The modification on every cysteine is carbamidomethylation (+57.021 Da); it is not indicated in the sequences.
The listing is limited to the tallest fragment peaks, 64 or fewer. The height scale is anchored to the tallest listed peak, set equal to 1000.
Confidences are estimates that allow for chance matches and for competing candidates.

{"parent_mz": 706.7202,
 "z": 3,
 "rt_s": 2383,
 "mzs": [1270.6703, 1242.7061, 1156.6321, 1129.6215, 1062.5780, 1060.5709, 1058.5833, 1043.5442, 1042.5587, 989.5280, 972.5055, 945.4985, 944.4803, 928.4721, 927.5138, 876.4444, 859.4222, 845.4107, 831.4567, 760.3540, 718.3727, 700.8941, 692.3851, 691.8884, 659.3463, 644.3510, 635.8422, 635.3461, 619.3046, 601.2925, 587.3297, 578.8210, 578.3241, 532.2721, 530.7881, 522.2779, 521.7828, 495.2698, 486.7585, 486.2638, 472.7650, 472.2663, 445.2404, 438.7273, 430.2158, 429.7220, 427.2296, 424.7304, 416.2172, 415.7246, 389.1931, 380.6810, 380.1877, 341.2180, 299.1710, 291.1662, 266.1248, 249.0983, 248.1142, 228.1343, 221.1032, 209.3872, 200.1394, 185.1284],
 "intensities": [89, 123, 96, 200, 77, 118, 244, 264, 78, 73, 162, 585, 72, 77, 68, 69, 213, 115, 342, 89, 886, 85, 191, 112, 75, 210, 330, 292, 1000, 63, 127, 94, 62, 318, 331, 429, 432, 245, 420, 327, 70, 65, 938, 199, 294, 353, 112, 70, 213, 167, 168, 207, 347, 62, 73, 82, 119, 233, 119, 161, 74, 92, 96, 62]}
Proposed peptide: QHFVAHGVLALNLVSSPGSGK 0.99
Chemical formula: C95H152N28O27
Calculated mass: 2117.1382 Da
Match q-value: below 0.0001
Protein's organism: Cupriavidus necator
Residues the ladder does not order: Q1-H2, F3-G7, P17-G18, S19-K21
Labelled peaks:
m/z 185.13: int(LA)
m/z 200.14: int(LN-CO)
m/z 228.13: int(LN)
m/z 248.11: b2-H2O
m/z 249.10: b2-NH3
m/z 266.12: b2
m/z 291.17: y3
m/z 299.17: int(ALN)
m/z 341.22: int(LNL)
m/z 380.19: b7-H2O²⁺
m/z 380.68: b7-NH3²⁺
m/z 389.19: b7²⁺
m/z 427.23: y5-H2O
m/z 429.72: b8-H2O²⁺
m/z 430.22: b8-NH3²⁺
m/z 438.73: b8²⁺
m/z 445.24: y5
m/z 486.26: b9-H2O²⁺
m/z 486.76: b9-NH3²⁺
m/z 495.27: b9²⁺
m/z 521.78: b10-H2O²⁺
m/z 522.28: b10-NH3²⁺
m/z 530.79: b10²⁺
m/z 532.27: y6
m/z 578.32: b11-H2O²⁺
m/z 578.82: b11-NH3²⁺
m/z 587.33: b11²⁺
m/z 601.29: y7-H2O
m/z 619.30: y7
m/z 635.35: b12-H2O²⁺
m/z 635.84: b12-NH3²⁺
m/z 644.35: b12²⁺
m/z 691.89: b13-H2O²⁺
m/z 692.39: b13-NH3²⁺
m/z 700.89: b13²⁺
m/z 718.37: y8
m/z 760.35: b7-NH3
m/z 831.46: y9
m/z 859.42: b8-NH3
m/z 876.44: b8
m/z 928.47: y10-NH3
m/z 945.50: y10
m/z 972.51: b9-NH3
m/z 989.53: b9
m/z 1042.56: b10-H2O
m/z 1043.54: b10-NH3
m/z 1058.58: y11
m/z 1060.57: b10
m/z 1129.62: y12
m/z 1156.63: b11-NH3
m/z 1242.71: y13
m/z 1270.67: b12-NH3

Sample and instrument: Sample organism: Cupriavidus necator H16. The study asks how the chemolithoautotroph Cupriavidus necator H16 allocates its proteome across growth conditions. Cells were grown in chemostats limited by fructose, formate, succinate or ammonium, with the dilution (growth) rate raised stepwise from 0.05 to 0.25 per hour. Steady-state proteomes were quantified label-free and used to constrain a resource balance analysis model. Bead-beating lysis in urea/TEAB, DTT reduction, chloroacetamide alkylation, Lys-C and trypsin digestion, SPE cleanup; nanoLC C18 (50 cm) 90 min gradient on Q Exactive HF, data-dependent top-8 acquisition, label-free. The sample was digested using trypsin. Instrument: Q Exactive HF (fragmentation by HCD).